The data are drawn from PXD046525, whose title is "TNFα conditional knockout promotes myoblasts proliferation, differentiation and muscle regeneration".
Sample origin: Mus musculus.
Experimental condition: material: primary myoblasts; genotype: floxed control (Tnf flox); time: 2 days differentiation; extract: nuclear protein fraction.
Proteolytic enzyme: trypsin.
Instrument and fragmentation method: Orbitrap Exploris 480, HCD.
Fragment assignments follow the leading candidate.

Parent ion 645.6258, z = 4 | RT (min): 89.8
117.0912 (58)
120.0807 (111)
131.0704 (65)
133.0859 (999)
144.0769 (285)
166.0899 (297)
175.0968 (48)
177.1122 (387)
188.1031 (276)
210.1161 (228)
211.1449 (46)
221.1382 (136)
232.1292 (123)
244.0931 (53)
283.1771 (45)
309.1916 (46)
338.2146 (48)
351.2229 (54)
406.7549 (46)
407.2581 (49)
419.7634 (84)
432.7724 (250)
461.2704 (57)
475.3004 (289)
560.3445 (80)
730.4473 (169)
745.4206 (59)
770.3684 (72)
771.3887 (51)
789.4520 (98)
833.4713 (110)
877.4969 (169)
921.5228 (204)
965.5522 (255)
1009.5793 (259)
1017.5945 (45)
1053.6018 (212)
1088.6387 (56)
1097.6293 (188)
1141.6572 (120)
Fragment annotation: y5 461.2704, y6 560.3445, y8 730.4473, y11 1017.5945, y12 1088.6387, b2 244.0931, b7 770.3684
Likeliest peptide: DQAVENILLSPLVVASSLGLVSLGGK
Estimated confidence: 90%
Mods: none; Elemental formula: C115H199N29O37; Calculated mass: 2578.4582 Da; Bonds covered: 7 of 25; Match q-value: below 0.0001; Neutral mass: 2578.474 Da